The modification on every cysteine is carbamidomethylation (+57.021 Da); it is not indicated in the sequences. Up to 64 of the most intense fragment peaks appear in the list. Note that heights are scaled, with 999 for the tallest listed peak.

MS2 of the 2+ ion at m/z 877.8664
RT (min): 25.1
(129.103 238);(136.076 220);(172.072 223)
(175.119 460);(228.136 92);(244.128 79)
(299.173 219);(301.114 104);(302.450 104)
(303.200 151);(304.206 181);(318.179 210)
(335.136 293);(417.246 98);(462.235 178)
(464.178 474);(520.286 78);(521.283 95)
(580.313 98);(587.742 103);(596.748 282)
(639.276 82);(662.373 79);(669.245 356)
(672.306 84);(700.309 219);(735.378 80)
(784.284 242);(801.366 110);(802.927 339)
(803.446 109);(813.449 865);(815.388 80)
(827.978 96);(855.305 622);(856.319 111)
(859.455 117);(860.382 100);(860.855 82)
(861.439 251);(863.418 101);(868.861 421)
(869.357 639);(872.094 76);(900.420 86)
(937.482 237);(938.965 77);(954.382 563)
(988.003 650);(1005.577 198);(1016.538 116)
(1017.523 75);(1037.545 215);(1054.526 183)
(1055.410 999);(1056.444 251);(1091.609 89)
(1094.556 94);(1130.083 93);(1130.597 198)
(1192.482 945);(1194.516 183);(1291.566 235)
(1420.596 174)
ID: NGYEVHTVADCCSSR (prob. 99%)
Molecular formula: C69H107N23O27S2
Calculated monoisotopic mass: 1753.7148 Da
Precursor mass error: +2.0 ppm
Matched intensity: 51%
Backbone bonds with an ion: 10 of 14
Protein: Isochorismatase domain-containing protein 1 (100120339, A0A7M7IQP9)
Order not shown by the fragments: N1-G2, C11-S14
Fragment assignments: y(9) at 1055.41, y(10) at 1192.48, parent-NH3++ at 869.36, y(7) at 855.31, y(8) at 954.38, b(4) at 464.18, y(1) at 175.12, parent-H2O++ at 868.86, y(5) at 669.25, b(3) at 335.14, y(10)++ at 596.75, y(6) at 784.28, y(11) at 1291.57, b(2) at 172.07, imm Y at 136.08, b(6) at 700.31, y(12) at 1420.60, b(7) at 801.37, y(10)-H2O++ at 587.74, b(8) at 900.42

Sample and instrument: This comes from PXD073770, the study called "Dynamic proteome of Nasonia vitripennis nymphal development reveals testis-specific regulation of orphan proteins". The specimen is from Nasonia vitripennis. Digested with trypsin. Data were collected on Q Exactive HF.